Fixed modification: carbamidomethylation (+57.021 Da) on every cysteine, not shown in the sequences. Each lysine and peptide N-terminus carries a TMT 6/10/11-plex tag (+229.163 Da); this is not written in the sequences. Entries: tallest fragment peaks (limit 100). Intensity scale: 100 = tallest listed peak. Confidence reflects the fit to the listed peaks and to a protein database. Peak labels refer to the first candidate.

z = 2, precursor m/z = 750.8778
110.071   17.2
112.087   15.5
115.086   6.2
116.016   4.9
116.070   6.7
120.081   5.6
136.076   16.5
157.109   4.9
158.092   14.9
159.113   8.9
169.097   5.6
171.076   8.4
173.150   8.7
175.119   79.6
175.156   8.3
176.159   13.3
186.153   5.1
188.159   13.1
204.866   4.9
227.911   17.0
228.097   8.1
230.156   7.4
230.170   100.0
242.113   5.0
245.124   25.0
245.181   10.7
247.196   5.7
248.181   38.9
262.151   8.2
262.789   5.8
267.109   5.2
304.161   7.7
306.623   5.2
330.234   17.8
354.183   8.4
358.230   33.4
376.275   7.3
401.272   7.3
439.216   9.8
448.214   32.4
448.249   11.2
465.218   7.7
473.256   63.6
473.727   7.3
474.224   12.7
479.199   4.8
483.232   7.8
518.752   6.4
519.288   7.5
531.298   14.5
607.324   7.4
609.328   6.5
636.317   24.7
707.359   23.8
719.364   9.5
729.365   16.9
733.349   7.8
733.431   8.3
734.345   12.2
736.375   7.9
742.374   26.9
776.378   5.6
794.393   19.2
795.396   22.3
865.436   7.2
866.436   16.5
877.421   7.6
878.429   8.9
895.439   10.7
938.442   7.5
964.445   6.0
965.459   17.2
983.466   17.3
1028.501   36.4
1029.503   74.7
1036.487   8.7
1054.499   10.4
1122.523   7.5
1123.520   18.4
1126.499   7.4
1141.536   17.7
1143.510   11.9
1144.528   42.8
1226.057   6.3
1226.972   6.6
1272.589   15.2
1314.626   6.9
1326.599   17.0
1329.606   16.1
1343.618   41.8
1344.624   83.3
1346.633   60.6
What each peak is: imm. R-NH3 = 112.087, imm. Y = 136.076, y1-H2O = 157.109, y1-NH3 = 158.092, y1 = 175.119, intact tag = 230.170, y2-NH3 = 245.124, y2 = 262.151, a1 = 330.234, y7 2+ = 354.183, b1 = 358.230, y4 = 448.249, b2 = 473.256, y5 = 519.288, b3 = 636.317, b4 = 707.359, precursor-NH3 2+ = 742.374, b5-H2O = 776.378, b5 = 794.393, y9 = 865.436, b6-H2O = 877.421, b6 = 895.439, b7-H2O = 964.445, y10 = 1028.501, b8-NH3 = 1036.487, b9-H2O = 1122.523, b9-NH3 = 1123.520, y11-NH3 = 1126.499, y11 = 1143.510
Hits: {"QDYASTSASVSR": "firm"}
Modifications: only the fixed ones
Theoretical neutral mass: 1499.7419 Da
Matched intensity: 41%
Bonds covered: 10 of 11
Organism: Homo sapiens

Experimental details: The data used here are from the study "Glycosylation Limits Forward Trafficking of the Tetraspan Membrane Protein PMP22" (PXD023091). Species of origin: Homo sapiens. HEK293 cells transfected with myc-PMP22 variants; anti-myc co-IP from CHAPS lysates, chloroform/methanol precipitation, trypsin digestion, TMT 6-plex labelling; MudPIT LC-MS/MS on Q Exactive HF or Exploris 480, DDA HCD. The sample: strain: HEK293; material: cell lysate; treatment: anti-myc co-immunoprecipitation (PMP22 bait); extract: anti-myc immunoprecipitate; method: TMT 6-plex, MudPIT LC-MS/MS. The protease here was trypsin. Ions fragmented via HCD.